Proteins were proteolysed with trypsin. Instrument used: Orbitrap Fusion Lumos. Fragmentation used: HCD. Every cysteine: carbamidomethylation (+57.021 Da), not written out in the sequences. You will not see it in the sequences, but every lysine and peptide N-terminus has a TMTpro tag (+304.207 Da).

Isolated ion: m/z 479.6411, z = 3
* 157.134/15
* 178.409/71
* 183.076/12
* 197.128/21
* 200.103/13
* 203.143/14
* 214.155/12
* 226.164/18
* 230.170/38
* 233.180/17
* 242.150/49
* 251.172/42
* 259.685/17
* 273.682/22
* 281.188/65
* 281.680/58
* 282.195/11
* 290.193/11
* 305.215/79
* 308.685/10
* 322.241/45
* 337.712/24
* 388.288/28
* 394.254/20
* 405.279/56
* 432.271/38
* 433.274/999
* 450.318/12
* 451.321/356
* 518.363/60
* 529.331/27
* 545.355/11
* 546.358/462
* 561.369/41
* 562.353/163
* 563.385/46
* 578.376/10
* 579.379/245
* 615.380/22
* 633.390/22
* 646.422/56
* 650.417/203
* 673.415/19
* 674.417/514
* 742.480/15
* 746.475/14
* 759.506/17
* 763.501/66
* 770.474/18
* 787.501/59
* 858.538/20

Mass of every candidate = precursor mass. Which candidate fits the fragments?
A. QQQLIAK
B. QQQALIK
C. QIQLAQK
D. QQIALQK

C = QIQLAQK. In terms of matched b and y ions, the counts are 3 for A, 3 for B, 11 for C and 8 for D.

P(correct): 99%
Fragment assignments: 433.274 is b_1, 674.417 is b_3, 546.358 is b_2, 451.321 is y_1, 579.379 is y_2, 650.417 is y_3, 562.353 is y_2-NH3, 305.215 is tag ion, 763.501 is y_4, 518.363 is a_2, 787.501 is b_4, 281.680 is y_2-NH3²⁺, 405.279 is a_1, 646.422 is a_3, 242.150 is internal IQ, 561.369 is y_2-H2O, 529.331 is b_2-NH3, 633.390 is y_3-NH3, 858.538 is b_5, 226.164 is y_1²⁺, 770.474 is b_4-NH3, 759.506 is a_4, 746.475 is y_4-NH3, 200.103 is internal AQ, 214.155 is internal IQ-CO, 290.193 is y_2²⁺